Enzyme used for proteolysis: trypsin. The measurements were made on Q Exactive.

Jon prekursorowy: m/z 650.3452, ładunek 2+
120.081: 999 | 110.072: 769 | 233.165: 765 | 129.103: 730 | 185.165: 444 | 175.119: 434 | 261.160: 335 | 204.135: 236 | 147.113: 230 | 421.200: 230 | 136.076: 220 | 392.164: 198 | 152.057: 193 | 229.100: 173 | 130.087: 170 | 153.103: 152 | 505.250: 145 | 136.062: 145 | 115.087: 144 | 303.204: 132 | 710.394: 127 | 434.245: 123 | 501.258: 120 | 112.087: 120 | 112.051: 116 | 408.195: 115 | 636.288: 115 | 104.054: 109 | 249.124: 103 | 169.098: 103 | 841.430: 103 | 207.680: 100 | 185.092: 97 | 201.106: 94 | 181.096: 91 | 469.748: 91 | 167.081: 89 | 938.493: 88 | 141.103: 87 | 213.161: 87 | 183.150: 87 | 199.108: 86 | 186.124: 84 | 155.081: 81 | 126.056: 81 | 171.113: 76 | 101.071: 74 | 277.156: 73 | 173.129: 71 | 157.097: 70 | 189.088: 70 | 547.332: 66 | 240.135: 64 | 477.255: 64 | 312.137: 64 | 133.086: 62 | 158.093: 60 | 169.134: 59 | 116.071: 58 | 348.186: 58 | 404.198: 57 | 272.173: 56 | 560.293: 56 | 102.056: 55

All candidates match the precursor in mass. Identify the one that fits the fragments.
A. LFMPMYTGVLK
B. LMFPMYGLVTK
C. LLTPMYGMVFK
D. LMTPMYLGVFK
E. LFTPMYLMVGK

Option: E; peptide: LFTPMYLMVGK. A count of matched b and y ions gives 2 for A, 1 for B, 1 for C, 1 for D and 10 for E.

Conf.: very strong
Explained peaks: {"147.11": "y1", "204.14": "y2", "303.20": "y3", "434.25": "y4", "547.33": "y5", "710.39": "y6", "841.43": "y7", "938.49": "y8", "469.75": "y8 2+", "261.16": "b2", "129.10": "y1-H2O", "130.09": "y1-NH3", "186.12": "y2-H2O", "233.17": "a2", "392.16": "internal PMY", "408.20": "internal MYL", "505.25": "internal PMYL", "636.29": "internal PMYLM", "104.05": "imm(M)", "120.08": "imm(F)", "136.08": "imm(Y)"}